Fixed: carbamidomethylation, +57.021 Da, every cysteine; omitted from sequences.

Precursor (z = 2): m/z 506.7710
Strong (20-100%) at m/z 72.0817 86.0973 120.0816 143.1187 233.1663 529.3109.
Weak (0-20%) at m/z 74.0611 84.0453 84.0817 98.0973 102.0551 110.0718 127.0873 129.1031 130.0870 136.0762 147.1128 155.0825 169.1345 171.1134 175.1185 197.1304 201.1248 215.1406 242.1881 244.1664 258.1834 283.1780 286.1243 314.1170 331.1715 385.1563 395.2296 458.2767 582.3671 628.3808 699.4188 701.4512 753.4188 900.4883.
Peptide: TVRTCTFK
Probability: 0.95
Could also be: nothing close
Monoisotopic mass: 1011.5172 Da; Intensity explained: 32%; Cleavages seen: 4 of 7; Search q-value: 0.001; Source protein: E3 ubiquitin-protein ligase TRIM22 (TRIM22, Q8IYM9); Residues: 325-332
Interpreted peaks:
- y1, 147.1128
- y3, 395.2296
- b2, 201.1248
- b4, 458.2767
- y1-H2O, 129.1031
- y1-NH3, 130.0870
- a1, 74.0611
- V immonium, 72.0817
- K-NH3 immonium, 84.0817
- F immonium, 120.0816

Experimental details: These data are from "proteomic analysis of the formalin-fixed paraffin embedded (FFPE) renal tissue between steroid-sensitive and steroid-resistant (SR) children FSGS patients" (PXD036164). The biological material was derived from Homo sapiens. Experimental condition: material: kidney biopsy, formalin-fixed paraffin-embedded; clinical group: focal segmental glomerulosclerosis (children). Cleavage enzyme: trypsin. Fragmentation by HCD; spectra measured on Q Exactive HF.